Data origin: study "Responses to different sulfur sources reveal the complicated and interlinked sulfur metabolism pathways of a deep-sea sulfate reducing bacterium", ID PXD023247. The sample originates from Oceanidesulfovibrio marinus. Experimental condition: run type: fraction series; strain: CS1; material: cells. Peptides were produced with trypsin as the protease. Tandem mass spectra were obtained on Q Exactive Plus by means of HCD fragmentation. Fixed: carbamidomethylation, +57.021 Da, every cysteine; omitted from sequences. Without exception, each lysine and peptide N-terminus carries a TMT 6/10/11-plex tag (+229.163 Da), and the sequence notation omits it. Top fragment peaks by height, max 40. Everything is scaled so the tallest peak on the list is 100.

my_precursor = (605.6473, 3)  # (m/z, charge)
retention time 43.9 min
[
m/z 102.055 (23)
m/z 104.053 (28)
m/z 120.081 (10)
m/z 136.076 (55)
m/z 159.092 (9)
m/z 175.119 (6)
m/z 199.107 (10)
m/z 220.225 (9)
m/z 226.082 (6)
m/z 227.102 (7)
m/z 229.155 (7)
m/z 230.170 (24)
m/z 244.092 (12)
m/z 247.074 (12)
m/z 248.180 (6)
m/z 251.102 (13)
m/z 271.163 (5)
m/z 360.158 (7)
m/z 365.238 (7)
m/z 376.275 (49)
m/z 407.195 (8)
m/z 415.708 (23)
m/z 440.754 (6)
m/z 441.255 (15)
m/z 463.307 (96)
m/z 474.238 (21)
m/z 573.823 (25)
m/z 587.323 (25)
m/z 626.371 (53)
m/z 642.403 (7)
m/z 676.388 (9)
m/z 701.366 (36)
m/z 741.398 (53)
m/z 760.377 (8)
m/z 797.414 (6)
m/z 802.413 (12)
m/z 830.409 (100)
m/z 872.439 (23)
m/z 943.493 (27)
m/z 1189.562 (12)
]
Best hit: DELNELMDYSK
Estimated confidence: secure
Chemical formula: C73[13C]8H129N15[15N]2O27S; Error: +1.5 ppm; Matched intensity: 79%; Cleavages seen: 9 of 10; Species: Oceanidesulfovibrio marinus; Precursor neutral mass: 1813.920 Da; Order not fixed by the main ion series: D1-E2
Ions assigned: 102.055: imm(E) | 104.053: imm(M) | 136.076: imm(Y) | 226.082: int(NE-H2O) | 230.170: tag ion | 244.092: int(NE) | 247.074: int(MD) | 251.102: int(YS) | 360.158: int(LMD) | 376.275: y1 | 463.307: y2 | 474.238: b2 | 587.323: b3 | 626.371: y3 | 701.366: b4 | 741.398: y4 | 802.413: a5 | 830.409: b5 | 872.439: y5 | 943.493: b6 | 1189.562: b8